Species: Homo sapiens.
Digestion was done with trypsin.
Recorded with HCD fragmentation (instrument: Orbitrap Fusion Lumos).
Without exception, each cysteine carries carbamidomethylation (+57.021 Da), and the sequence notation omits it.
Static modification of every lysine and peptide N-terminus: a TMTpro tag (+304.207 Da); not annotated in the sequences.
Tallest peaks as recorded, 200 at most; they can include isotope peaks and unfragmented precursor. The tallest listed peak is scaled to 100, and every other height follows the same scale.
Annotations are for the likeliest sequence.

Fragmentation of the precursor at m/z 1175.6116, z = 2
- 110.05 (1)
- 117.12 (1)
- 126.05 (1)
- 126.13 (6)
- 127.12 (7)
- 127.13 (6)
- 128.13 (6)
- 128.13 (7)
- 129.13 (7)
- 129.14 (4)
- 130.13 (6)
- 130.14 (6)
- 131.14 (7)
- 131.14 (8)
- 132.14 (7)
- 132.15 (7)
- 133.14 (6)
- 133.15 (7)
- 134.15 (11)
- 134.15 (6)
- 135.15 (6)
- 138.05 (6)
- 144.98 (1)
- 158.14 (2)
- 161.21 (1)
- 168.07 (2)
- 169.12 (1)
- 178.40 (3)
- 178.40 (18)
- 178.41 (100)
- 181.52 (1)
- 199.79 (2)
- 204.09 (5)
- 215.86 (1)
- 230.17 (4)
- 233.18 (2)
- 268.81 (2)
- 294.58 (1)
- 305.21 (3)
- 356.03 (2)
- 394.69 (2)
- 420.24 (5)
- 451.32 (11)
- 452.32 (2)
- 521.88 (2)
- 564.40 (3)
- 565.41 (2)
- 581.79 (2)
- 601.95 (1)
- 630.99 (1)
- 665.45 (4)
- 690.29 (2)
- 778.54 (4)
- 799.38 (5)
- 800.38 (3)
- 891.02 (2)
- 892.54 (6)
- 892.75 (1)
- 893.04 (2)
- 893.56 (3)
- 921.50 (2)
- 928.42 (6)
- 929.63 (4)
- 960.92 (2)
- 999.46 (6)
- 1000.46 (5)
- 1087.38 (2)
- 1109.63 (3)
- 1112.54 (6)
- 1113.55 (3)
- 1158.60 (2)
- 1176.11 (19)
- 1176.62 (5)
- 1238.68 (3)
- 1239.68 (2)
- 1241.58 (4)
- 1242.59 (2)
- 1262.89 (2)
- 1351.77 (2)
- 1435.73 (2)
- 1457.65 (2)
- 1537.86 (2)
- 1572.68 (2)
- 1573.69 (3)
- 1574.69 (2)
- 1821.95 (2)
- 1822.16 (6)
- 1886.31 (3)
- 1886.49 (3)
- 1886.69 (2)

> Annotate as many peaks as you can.
451.32 y_1 +K, 564.40 y_2 +I, 665.45 y_3 +T, 778.54 y_4 +L, 893.56 y_5 +D, 1109.63 y_7 +TD, 1238.68 y_8 +E, 1351.77 y_9 +I, 420.24 b_1 +N(deam), 799.38 b_4 +YTD, 928.42 b_5 +E, 999.46 b_6 +A, 1112.54 b_7 +I, 1241.58 b_8 +E, 1457.65 b_10 +TD, 1572.68 b_11 +D, 305.21 cleaved tag, 126.13 reporter ion, 127.12 reporter ion, 127.13 reporter ion, 128.13 reporter ion, 128.13 reporter ion, 129.13 reporter ion, 129.14 reporter ion, 130.13 reporter ion, 130.14 reporter ion, 131.14 reporter ion, 131.14 reporter ion, 132.14 reporter ion, 132.15 reporter ion, 133.14 reporter ion, 133.15 reporter ion, 134.15 reporter ion, 134.15 reporter ion, 135.15 reporter ion, 452.32 y_1 isotope, 565.41 y_2 isotope, 800.38 b_4 isotope, 1000.46 b_6 isotope, 1113.55 b_7 isotope, 1239.68 y_8 isotope, 1242.59 b_8 isotope, 1573.69 b_11 isotope, 1574.69 b_11 2nd isotope

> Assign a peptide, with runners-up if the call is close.
N(deam)YTDEAIETDDLTIK, high

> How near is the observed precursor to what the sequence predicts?
Using the theoretical m/z of 1175.6115, one obtains an error of +0.1 ppm.

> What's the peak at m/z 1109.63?
Peak at m/z 1109.63, assigned y_7: the last 7 residues (TDDLTIK), charge 1+.

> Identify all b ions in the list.
b1, b4, b5, b6, b7, b8, b10 and b11.

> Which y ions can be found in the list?
y1, y2, y3, y4, y5, y7, y8 and y9.